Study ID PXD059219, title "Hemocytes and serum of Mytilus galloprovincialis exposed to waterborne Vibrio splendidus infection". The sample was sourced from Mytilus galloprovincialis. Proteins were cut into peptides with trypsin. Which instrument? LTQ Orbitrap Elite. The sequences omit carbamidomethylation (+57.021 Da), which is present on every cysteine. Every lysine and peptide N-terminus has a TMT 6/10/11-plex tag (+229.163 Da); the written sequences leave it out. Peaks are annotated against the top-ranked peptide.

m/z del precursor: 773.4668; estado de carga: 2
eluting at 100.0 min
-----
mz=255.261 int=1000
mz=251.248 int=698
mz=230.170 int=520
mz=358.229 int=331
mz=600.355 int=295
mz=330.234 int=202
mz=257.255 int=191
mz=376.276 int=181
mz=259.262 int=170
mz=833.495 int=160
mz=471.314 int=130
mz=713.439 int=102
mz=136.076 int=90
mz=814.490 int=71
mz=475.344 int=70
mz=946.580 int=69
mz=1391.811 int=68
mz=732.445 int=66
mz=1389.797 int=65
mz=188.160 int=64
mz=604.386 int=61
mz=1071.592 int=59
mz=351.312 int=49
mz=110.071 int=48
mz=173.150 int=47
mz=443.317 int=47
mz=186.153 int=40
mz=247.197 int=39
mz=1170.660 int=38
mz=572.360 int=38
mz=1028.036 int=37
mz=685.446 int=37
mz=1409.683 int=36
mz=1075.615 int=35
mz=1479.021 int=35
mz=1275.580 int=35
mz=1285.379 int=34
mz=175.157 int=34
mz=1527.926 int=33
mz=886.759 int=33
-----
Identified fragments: 230.170 is cleaved tag | 358.229 is b1 | 600.355 is b3 | 330.234 is a1 | 376.276 is y1 | 833.495 is y5 | 471.314 is b2 | 713.439 is b4 | 814.490 is b5 | 475.344 is y2 | 946.580 is y6 | 732.445 is y4 | 604.386 is y3 | 1071.592 is b7 | 443.317 is a2 | 1170.660 is b8 | 572.360 is a3 | 685.446 is a4 | 1075.615 is y7
Assignment: QIEITQEVK
P(correct): 0.99
Could also be: none
Mods: only the fixed ones
Molecular formula: C63[13C]8H122N14[15N]2O21
Monoisotopic mass: 1544.9180 Da
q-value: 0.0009
Taxon: Mytilus galloprovincialis